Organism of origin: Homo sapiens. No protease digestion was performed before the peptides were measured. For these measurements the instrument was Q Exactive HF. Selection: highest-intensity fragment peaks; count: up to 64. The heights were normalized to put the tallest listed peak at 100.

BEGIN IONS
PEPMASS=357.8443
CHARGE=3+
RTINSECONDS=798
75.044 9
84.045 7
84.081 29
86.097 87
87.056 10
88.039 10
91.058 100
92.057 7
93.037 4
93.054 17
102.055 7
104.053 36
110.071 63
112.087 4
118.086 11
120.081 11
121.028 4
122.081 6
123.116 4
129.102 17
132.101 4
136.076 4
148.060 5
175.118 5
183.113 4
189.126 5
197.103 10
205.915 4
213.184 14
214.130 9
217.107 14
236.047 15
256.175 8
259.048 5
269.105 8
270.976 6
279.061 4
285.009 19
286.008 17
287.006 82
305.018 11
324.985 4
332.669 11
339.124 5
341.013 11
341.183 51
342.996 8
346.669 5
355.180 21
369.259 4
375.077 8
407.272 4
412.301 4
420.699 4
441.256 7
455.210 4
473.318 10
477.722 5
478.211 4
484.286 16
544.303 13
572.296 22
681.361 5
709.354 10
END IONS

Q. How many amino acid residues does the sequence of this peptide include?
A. Peptide length = 9 residues.

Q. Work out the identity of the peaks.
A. 86.097 -> immonium L/I, 110.071 -> immonium H, 104.053 -> immonium M, 572.296 -> b5, 355.180 -> b6(2+), 544.303 -> a5, 118.086 -> y1, 709.354 -> b6, 197.103 -> b2-17, 87.056 -> immonium N, 214.130 -> b2, 441.256 -> b4, 346.669 -> b6-17(2+), 477.722 -> b8(2+), 681.361 -> a6, 112.087 -> immonium R-17, 420.699 -> b7(2+)

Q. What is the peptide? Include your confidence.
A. GRLNMHMNV
Probability: 99%

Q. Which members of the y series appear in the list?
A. y1.

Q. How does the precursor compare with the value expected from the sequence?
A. Against the calculated m/z of 357.8444, the error is -0.3 ppm.